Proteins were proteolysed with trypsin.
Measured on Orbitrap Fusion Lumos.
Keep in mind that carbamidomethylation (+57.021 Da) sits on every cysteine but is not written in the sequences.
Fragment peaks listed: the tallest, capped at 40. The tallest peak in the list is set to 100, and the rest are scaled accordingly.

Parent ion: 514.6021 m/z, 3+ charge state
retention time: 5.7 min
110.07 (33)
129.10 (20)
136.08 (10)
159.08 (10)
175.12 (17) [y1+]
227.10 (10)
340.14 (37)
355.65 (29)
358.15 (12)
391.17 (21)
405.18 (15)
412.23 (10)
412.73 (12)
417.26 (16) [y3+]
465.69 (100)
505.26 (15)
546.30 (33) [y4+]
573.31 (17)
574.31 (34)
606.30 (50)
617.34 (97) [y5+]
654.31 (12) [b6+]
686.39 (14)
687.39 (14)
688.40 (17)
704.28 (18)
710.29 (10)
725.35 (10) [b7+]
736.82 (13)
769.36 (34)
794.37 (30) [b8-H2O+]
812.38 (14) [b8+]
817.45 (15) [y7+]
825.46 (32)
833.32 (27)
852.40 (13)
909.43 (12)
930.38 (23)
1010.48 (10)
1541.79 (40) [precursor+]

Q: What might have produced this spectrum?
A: (-17.03)-QLKDEGASLAENKR
How sure: near certain